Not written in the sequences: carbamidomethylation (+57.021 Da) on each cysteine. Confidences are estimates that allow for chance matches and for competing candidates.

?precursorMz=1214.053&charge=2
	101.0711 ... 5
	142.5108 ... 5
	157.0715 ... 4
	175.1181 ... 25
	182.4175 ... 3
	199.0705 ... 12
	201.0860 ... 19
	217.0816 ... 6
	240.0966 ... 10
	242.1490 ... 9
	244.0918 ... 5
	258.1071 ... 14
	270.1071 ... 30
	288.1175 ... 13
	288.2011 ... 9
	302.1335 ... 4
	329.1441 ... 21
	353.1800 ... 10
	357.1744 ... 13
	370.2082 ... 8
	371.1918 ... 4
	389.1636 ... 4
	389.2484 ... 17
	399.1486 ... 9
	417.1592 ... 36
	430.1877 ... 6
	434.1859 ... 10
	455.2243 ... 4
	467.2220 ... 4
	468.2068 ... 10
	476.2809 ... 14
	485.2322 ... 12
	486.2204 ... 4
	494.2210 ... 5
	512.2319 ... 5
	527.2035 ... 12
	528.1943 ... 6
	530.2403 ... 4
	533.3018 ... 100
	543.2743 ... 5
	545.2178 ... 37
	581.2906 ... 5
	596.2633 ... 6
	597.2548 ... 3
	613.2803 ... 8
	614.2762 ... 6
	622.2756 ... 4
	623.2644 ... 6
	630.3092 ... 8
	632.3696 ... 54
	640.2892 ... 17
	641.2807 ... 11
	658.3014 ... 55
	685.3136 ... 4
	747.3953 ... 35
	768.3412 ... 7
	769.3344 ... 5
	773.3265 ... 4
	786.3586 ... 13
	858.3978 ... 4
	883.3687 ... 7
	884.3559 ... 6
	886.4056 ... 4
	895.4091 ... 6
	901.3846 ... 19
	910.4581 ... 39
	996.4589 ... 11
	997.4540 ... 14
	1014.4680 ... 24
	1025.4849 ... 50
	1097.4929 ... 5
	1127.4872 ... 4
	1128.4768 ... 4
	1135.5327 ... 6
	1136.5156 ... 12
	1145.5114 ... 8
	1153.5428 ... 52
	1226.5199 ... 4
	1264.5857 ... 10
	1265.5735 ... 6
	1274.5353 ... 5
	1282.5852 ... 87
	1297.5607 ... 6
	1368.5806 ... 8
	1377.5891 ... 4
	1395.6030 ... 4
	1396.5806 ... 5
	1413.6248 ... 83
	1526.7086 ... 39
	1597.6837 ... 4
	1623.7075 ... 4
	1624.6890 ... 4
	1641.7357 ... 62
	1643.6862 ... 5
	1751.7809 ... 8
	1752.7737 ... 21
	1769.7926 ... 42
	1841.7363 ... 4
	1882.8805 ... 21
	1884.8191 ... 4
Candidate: DTAEQLQDLMEQDYDVGSTIR (confident, 99%)
Mods: none
Calculated mass: 2426.0907 Da
Observed mass: 2426.091 Da
Peak assignments:
101.07  Imm-Q
175.12  y1
199.07  b2-H2O
201.09  AE internal
217.08  b2
240.10  EQ-H2O internal
242.15  QL internal
244.09  QD internal
258.11  EQ internal
270.11  b3-H2O
288.12  b3
288.20  y2
302.13  TAE internal
329.14  AEQ internal
353.18  EQL-H2O internal
357.17  LQD internal
370.21  QLQ internal
371.19  EQL internal
389.16  a4
389.25  y3
399.15  b4-H2O
417.16  b4
430.19  TAEQ internal
476.28  y4
485.23  QLQD internal
527.20  b5-H2O
528.19  b5-NH3
533.30  y5
545.22  b5
630.31  a6
632.37  y6
640.29  b6-H2O
641.28  b6-NH3
658.30  b6
747.40  y7
768.34  b7-H2O
769.33  b7-NH3
786.36  b7
883.37  b8-H2O
884.36  b8-NH3
901.38  b8
910.46  y8
996.46  b9-H2O
997.45  b9-H2O isotope
1014.47  b9
1025.48  y9
1097.49  y19-NH3 2+
1128.48  b10-NH3
1135.53  y10-H2O
1136.52  y10-NH3
1145.51  b10
1153.54  y10
1264.59  y11-H2O
1282.59  y11
1395.60  y12-H2O
1413.62  y12
1526.71  y13
1641.74  y14
1751.78  y15-H2O
1752.77  y15-NH3
1769.79  y15
1882.88  y16

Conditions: The sample comes from Marchantia polymorpha. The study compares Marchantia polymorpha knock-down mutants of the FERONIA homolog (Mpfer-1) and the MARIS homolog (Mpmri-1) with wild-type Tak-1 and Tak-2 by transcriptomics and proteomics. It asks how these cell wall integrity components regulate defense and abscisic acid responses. Recorded for this sample: run type: fraction series; material: thallus with rhizoids; pooled conditions: Tak-1, Tak-2, Mpfer-1, Mpmri-1; extract: strong cation exchange fractionation; fraction: SCX fraction 5. The digestion used trypsin. The spectra come from Q Exactive Plus, and fragmentation was by HCD.